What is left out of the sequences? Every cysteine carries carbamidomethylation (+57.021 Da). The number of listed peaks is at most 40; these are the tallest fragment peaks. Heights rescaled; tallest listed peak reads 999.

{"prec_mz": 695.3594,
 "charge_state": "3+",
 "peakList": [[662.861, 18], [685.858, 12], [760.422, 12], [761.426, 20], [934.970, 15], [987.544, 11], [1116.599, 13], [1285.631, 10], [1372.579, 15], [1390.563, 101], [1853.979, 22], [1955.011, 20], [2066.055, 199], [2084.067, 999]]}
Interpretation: ETHQK[hydroxyisobutyryl]QISSLRDEVEAK
Confidence: outside chance
Other candidates: ETHQKQISSLRDEVEAK[hydroxyisobutyryl], outside chance
These differ only in where the modification sits.
Peak labels for the first candidate: y(15)+ = 1853.979, y(16)+ = 1955.011, precursor+ = 2084.067

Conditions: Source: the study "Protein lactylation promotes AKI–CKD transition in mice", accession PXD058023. The sample comes from Mus musculus. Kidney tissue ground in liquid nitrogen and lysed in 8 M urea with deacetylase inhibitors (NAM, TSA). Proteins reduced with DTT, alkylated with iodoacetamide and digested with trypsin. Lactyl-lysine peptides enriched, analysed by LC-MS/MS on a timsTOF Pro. Experimental condition: material: kidney. The protease used was trypsin. The instrument used was timsTOF Pro. Processing: isotope clusters collapsed and converted to charge 1; other peaks left as measured.